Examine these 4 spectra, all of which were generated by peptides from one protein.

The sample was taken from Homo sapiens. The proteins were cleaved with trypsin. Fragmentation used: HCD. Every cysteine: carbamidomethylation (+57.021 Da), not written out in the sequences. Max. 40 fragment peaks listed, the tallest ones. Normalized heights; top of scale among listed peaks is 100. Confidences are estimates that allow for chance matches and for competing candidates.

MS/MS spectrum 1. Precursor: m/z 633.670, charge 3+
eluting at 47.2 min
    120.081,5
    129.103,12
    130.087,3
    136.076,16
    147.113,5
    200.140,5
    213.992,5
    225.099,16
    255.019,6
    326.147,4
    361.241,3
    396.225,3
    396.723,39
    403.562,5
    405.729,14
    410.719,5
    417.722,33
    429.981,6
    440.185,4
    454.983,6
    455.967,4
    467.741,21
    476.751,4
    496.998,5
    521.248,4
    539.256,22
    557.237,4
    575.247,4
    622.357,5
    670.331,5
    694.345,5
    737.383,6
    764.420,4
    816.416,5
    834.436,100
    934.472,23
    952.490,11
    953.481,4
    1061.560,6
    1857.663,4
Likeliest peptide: SHTNVLSVNLPDNFTLK (high)
Ion assignments:
    120.081,5 [imm. F]
    129.103,12 [y1-H2O]
    130.087,3 [y1-NH3]
    136.076,16 [?]
    147.113,5 [y1]
    200.140,5 [?]
    213.992,5 [?]
    225.099,16 [b2]
    255.019,6 [?]
    326.147,4 [b3]
    361.241,3 [y3]
    396.225,3 [?]
    396.723,39 [?]
    403.562,5 [?]
    405.729,14 [?]
    410.719,5 [b8-H2O++]
    417.722,33 [y7++]
    429.981,6 [?]
    440.185,4 [b4]
    454.983,6 [?]
    455.967,4 [?]
    467.741,21 [b9-H2O++]
    476.751,4 [b9++]
    496.998,5 [?]
    521.248,4 [b5-H2O]
    539.256,22 [b5]
    557.237,4 [?]
    575.247,4 [int. PDNFT]
    622.357,5 [y5]
    670.331,5 [?]
    694.345,5 [?]
    737.383,6 [y6]
    764.420,4 [?]
    816.416,5 [y7-H2O]
    834.436,100 [y7]
    934.472,23 [b9-H2O]
    952.490,11 [b9]
    953.481,4 [?]
    1061.560,6 [y9]
    1857.663,4 [?]

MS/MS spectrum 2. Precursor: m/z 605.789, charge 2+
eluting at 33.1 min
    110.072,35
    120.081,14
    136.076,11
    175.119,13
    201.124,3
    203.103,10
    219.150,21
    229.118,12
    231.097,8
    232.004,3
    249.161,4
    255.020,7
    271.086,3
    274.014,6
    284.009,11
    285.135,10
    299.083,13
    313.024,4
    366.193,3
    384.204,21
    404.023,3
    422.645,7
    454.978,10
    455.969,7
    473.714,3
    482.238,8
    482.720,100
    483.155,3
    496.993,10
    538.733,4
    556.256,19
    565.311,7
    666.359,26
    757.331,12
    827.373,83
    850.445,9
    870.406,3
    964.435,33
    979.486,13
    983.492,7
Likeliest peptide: VFHCTQ[Deamidated]YVR (high)
Ion assignments:
    110.072,35 [imm. H]
    120.081,14 [imm. F]
    136.076,11 [imm. Y]
    175.119,13 [y1]
    201.124,3 [?]
    203.103,10 [int. TQ[Deamidated]-CO]
    219.150,21 [a2]
    229.118,12 [?]
    231.097,8 [int. TQ[Deamidated]]
    232.004,3 [?]
    249.161,4 [?]
    255.020,7 [?]
    271.086,3 [?]
    274.014,6 [?]
    284.009,11 [?]
    285.135,10 [int. FH]
    299.083,13 [?]
    313.024,4 [?]
    366.193,3 [b3-H2O]
    384.204,21 [b3]
    404.023,3 [?]
    422.645,7 [?]
    454.978,10 [?]
    455.969,7 [?]
    473.714,3 [y7-H2O++]
    482.238,8 [?]
    482.720,100 [y7++]
    483.155,3 [?]
    496.993,10 [?]
    538.733,4 [?]
    556.256,19 [y8++]
    565.311,7 [?]
    666.359,26 [?]
    757.331,12 [?]
    827.373,83 [y6]
    850.445,9 [?]
    870.406,3 [?]
    964.435,33 [y7]
    979.486,13 [?]
    983.492,7 [?]

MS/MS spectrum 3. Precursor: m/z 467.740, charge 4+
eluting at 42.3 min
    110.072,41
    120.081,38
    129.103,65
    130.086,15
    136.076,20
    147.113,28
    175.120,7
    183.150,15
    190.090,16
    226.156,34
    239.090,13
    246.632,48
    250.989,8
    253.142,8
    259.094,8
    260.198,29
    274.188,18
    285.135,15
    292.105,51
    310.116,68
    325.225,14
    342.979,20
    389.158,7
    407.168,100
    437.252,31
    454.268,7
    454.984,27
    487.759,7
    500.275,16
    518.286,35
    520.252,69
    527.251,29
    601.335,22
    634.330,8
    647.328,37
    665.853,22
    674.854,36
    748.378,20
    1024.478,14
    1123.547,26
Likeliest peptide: HGDPIPKVEFTEEEIK (fairly high)
Ion assignments:
    110.072,41 [imm. H]
    120.081,38 [imm. F]
    129.103,65 [y1-H2O]
    130.086,15 [y1-NH3]
    136.076,20 [?]
    147.113,28 [y1]
    175.120,7 [?]
    183.150,15 [?]
    190.090,16 [?]
    226.156,34 [int. PK]
    239.090,13 [?]
    246.632,48 [?]
    250.989,8 [?]
    253.142,8 [?]
    259.094,8 [int. EE]
    260.198,29 [y2]
    274.188,18 [?]
    285.135,15 [?]
    292.105,51 [b3-H2O]
    310.116,68 [b3]
    325.225,14 [int. PKV]
    342.979,20 [?]
    389.158,7 [b4-H2O]
    407.168,100 [b4]
    437.252,31 [?]
    454.268,7 [int. PKVE]
    454.984,27 [?]
    487.759,7 [?]
    500.275,16 [y4-H2O]
    518.286,35 [y4]
    520.252,69 [b5]
    527.251,29 [?]
    601.335,22 [int. PKVEF]
    634.330,8 [?]
    647.328,37 [y5]
    665.853,22 [y11-H2O++]
    674.854,36 [y11++]
    748.378,20 [y6]
    1024.478,14 [y8]
    1123.547,26 [y9]

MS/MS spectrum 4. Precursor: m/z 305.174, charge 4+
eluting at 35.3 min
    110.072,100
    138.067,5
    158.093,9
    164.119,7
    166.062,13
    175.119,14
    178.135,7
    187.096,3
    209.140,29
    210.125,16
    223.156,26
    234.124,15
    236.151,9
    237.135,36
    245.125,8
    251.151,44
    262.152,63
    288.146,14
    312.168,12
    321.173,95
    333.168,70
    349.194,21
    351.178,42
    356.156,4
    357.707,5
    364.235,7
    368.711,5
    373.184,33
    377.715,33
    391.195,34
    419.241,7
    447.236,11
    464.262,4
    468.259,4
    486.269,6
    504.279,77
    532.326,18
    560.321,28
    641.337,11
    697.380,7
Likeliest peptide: HVNLLHIESR (high)
Ion assignments:
    110.072,100 [imm. H]
    138.067,5 [?]
    158.093,9 [y1-NH3]
    164.119,7 [?]
    166.062,13 [?]
    175.119,14 [y1]
    178.135,7 [?]
    187.096,3 [y3-H2O++]
    209.140,29 [a2]
    210.125,16 [?]
    223.156,26 [int. LH-CO]
    234.124,15 [?]
    236.151,9 [?]
    237.135,36 [b2]
    245.125,8 [y2-NH3]
    251.151,44 [int. LH]
    262.152,63 [y2]
    288.146,14 [?]
    312.168,12 [y5-H2O++]
    321.173,95 [y5++]
    333.168,70 [b3-H2O]
    349.194,21 [b6-NH3++]
    351.178,42 [b3]
    356.156,4 [?]
    357.707,5 [b6++]
    364.235,7 [int. LLH]
    368.711,5 [y6-H2O++]
    373.184,33 [y3-H2O]
    377.715,33 [y6++]
    391.195,34 [y3]
    419.241,7 [?]
    447.236,11 [b4-NH3]
    464.262,4 [b4]
    468.259,4 [?]
    486.269,6 [y4-H2O]
    504.279,77 [y4]
    532.326,18 [?]
    560.321,28 [b5-NH3]
    641.337,11 [y5]
    697.380,7 [b6-NH3]

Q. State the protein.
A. Tryptophan 5-hydroxylase 1 (TPH1, P17752).

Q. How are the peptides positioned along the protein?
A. HVNLLHIESR (42-51), SHTNVLSVNLPDNFTLK (82-98), HGDPIPKVEFTEEEIK (157-172), VFHCTQYVR (249-257).

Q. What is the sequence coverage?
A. They account for 52 of the protein's 444 residues (12%).